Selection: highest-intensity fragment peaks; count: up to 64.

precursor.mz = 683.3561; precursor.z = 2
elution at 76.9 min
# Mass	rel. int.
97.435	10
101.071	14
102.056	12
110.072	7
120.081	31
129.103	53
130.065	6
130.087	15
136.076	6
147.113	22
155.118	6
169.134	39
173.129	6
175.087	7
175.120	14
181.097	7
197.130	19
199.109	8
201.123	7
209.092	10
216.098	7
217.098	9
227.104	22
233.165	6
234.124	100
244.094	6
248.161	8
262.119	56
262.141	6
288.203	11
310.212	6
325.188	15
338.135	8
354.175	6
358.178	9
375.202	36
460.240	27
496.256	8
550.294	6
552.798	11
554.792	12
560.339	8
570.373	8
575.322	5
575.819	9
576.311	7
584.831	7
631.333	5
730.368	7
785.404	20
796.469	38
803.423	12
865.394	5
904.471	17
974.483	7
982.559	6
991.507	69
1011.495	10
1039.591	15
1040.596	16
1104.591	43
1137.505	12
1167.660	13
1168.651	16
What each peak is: 147.113 y1; 262.141 y2; 560.339 y5; 803.423 y7; 904.471 y8; 991.507 y9; 496.256 y9²⁺; 1104.591 y10; 262.119 b2; 375.202 b3; 129.103 y1-H2O; 130.087 y1-NH3; 974.483 y9-NH3; 358.178 b3-NH3; 234.124 a2; 173.129 int(LS-CO); 201.123 int(LS); 216.098 int(TN); 244.094 int(NE); 102.056 imm E; 120.081 imm F
Peptide: NFLSTNEGKLDK
Probability correct: 0.99
Mods: none
Elemental formula: C59H96N16O21
Calculated mass: 1364.6936 Da
Share of listed intensity explained: 51%
Taxon: Mus musculus
Observed mass: 1364.698 Da
Order not fixed by the main ion series: N1-F2, N6-E7, G8-L10

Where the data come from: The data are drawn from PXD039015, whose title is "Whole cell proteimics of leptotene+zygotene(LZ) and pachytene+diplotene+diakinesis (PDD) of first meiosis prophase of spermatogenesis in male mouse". The sample was taken from Mus musculus. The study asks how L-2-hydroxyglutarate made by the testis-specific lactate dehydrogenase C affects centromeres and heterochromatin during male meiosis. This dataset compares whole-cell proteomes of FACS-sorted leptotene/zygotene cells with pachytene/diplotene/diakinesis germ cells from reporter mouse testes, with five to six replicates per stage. Enzyme used for proteolysis: trypsin. Precursors were fragmented using HCD; instrument: Q Exactive Plus.